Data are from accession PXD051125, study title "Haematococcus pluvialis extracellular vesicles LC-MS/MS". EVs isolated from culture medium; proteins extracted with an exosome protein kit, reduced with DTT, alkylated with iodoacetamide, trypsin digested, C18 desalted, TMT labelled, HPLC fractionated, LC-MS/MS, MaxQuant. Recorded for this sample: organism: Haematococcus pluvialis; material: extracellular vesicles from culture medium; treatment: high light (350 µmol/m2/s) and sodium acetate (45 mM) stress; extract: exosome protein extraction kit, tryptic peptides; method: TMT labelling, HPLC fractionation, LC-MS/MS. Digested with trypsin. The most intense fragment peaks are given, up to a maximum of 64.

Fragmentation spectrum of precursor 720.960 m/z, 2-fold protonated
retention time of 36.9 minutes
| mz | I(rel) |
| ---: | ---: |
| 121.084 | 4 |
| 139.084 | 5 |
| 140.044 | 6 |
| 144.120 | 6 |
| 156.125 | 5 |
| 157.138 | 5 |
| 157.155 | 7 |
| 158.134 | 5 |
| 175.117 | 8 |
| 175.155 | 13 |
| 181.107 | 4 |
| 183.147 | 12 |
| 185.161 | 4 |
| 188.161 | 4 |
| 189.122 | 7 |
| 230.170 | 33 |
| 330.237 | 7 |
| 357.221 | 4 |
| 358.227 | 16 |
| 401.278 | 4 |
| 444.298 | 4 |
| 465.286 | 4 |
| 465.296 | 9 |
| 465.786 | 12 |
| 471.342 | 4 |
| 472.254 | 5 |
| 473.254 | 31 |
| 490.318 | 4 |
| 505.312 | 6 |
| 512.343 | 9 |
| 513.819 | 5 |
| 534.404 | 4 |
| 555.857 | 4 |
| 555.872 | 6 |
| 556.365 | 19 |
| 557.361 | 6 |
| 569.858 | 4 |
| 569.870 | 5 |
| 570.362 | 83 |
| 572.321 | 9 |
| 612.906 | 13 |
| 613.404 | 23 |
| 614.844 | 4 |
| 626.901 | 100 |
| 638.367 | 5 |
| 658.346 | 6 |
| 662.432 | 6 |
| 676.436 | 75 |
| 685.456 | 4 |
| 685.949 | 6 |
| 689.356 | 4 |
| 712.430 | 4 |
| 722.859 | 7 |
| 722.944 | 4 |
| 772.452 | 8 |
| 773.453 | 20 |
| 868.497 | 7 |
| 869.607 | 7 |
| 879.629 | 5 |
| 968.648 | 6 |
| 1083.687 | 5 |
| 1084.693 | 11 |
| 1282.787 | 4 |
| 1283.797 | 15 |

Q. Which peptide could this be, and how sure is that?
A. (tmt)-QDVK(tmt)PIIVA (almost certain)

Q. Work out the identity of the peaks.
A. [(189.122, "y2"), (230.170, "whole tag"), (330.237, "a1"), (358.227, "b1"), (465.296, "b4^2"), (473.254, "b2"), (505.312, "b5-NH3^2"), (512.343, "y5"), (513.819, "b5^2"), (570.362, "b6^2"), (572.321, "b3"), (626.901, "b7^2"), (676.436, "b8^2"), (869.607, "y6"), (1083.687, "y8")]

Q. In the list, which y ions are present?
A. y2, y5, y6 and y8.

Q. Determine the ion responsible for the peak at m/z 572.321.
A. mz=572.321; ion=b3; description=the first 3 residues (QDV), charge 1+